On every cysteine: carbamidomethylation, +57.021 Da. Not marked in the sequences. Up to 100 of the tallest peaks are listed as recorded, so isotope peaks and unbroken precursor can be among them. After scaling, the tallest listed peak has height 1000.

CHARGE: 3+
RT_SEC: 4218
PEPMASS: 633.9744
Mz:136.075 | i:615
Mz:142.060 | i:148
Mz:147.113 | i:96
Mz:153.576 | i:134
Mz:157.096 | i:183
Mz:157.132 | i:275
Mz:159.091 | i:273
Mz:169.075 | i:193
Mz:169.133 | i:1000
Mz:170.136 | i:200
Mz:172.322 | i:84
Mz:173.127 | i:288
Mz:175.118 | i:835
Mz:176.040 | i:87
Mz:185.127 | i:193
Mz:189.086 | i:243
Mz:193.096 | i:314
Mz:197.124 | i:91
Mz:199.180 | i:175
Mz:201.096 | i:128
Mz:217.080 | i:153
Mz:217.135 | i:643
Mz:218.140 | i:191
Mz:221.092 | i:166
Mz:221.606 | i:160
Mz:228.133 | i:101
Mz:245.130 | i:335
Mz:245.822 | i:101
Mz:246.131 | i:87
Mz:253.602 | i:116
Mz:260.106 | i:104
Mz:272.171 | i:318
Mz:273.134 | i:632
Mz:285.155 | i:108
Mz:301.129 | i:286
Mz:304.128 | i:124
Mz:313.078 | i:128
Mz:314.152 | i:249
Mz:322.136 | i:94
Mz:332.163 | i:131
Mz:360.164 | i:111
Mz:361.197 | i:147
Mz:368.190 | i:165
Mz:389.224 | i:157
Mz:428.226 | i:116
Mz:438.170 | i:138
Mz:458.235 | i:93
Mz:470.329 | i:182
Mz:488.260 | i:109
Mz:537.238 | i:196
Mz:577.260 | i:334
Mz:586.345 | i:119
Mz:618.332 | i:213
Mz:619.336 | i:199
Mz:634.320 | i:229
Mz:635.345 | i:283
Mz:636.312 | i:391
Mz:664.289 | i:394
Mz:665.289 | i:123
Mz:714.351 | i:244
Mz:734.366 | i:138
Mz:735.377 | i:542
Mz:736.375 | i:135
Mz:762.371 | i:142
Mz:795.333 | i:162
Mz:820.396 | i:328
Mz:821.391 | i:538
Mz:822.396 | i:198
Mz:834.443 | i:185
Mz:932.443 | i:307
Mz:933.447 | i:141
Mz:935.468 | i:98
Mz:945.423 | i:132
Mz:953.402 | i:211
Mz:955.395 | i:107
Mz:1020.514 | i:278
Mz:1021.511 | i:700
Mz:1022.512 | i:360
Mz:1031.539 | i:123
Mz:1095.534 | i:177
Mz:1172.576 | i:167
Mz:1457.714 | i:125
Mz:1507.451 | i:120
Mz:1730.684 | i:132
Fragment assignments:
175.118  y1
577.260  y5
664.289  y6
795.333  y7
953.402  y9
438.170  b4
537.238  b5
636.312  b6
735.377  b7
368.190  b7²⁺
834.443  b8
665.289  y6 M+1
736.375  b7 M+1
Suggested sequence: DGHQVVVVLSAMSGETDR
How sure: 99%
Other contenders: none
Modified residues: none; Chemical formula: C78H130N24O29S; Theoretical neutral mass: 1898.9156 Da; Error: -7.5 ppm; Backbone bonds with an ion: 10 of 17; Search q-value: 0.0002; Order taken from the database: D1-Q4, S10-A11, G14-D17

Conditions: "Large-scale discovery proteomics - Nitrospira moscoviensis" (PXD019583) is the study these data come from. Material from Nitrospira moscoviensis was analysed. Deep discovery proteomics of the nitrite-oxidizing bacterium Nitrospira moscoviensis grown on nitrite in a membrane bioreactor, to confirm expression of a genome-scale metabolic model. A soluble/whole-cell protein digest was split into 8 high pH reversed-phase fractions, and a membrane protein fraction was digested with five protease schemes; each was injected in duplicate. Recorded for this sample: run type: fraction series; strain: M-1; genome: NZ_CP011801.1; material: cells; medium: NOB mineral salts medium with nitrite; setting: membrane bioreactor, steady state; extract: soluble protein fraction, high pH reversed-phase fractionated; fraction: high pH fraction 8. The digesting enzyme was trypsin. Which instrument? Q Exactive.